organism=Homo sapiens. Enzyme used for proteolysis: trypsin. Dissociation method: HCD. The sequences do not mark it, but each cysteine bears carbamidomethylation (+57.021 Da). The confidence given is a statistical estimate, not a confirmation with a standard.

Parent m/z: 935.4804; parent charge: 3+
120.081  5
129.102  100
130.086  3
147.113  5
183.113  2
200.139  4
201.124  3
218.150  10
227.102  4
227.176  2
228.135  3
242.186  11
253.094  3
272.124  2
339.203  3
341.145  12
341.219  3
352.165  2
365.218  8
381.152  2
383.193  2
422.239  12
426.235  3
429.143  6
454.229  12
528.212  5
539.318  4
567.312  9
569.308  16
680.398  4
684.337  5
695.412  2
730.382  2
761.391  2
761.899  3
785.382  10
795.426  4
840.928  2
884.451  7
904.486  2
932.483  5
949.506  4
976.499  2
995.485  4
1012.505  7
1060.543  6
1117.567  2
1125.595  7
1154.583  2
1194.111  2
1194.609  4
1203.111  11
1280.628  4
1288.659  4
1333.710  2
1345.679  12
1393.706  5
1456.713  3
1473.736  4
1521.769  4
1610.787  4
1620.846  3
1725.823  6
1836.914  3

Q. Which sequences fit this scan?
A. [+43.0058]-DLKPENLLIDHQGYIQVTDFGFAK (very strong)

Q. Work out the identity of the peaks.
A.
mz,ion
120.081,immonium F
129.102,y1-18
130.086,y1-17
147.113,y1
183.113,y3(2+)
200.139,y2-18
201.124,y2-17
218.150,y2
227.102,int(PE)
227.176,int(LL)
228.135,int(NL)
242.186,int(LK)
253.094,int(DH)
272.124,b2
341.145,int(PEN)
341.219,int(NLL)
352.165,int(FGF)
365.218,y3
381.152,int(DHQ)
383.193,b3-17
422.239,y4
454.229,int(PENL)
567.312,int(PENLL)
569.308,y5
680.398,int(PENLLI)
684.337,y6
730.382,b12(2+)
785.382,y7
884.451,y8
949.506,b8-17
976.499,y17(2+)
995.485,y9-17
1012.505,y9
1125.595,y10
1154.583,y20(2+)
1194.111,y21-18(2+)
1194.609,y21-18(2+) M+1
1203.111,y21(2+)
1288.659,y11
1345.679,y12
1456.713,y13-17
1473.736,y13
1610.787,y14
1725.823,y15

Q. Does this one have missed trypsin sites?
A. The peptide contains none.

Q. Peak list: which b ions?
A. b2 and b12.

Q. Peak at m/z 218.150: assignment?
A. You are looking at y2 at m/z 218.150, which corresponds to the last 2 residues (AK), charge 1+.

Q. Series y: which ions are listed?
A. y1, y2, y3, y4, y5, y6, y7, y8, y9, y10, y11, y12, y13, y14, y15, y17, y20 and y21.